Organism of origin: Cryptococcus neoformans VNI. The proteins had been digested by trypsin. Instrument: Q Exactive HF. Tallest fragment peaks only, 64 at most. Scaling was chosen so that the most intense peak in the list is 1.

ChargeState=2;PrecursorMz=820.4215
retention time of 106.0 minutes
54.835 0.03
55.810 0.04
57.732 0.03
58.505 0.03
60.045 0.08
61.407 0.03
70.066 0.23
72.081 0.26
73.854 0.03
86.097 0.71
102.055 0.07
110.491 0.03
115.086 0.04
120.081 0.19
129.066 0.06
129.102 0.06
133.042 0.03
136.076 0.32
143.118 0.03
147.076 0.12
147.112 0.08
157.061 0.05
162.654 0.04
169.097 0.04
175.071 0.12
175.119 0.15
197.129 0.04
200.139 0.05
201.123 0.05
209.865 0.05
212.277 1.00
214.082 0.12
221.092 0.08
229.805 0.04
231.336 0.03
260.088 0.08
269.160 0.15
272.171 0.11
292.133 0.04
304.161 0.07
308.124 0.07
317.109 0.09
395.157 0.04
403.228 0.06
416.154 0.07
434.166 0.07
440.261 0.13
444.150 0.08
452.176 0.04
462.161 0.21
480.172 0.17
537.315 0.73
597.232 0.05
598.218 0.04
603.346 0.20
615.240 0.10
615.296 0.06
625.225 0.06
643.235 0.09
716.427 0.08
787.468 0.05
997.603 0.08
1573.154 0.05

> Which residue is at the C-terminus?
Arginine (R)

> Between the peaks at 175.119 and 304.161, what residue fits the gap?
Gap of 129.042 observed, consistent with residue mass 129.043 for glutamate (E).

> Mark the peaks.
y(1): 175.119
y(2): 304.161
y(3): 403.228
y(5): 603.346
y(6): 716.427
y(7): 787.468
y(9): 997.603
b(2): 221.092
b(3): 308.124
b(5): 480.172
b(6): 643.235
b(5)-18: 462.161
b(6)-18: 625.225
a(5): 452.176
a(6): 615.240
internal-SGD: 260.088
internal-GSGD: 317.109
Imm-S: 60.045
Imm-P: 70.066
Imm-V: 72.081
Imm-L/I: 86.097
Imm-E: 102.055
Imm-Y: 136.076

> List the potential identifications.
- YGSGDYPLAISLVER [firm, 99%]

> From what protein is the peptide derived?
Chlorophyll synthesis pathway protein BchC (CNAG_00115, J9VFX5), residues 320 to 334.

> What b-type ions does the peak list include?
b2, b3, b5 and b6.

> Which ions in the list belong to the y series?
y1, y2, y3, y5, y6, y7 and y9.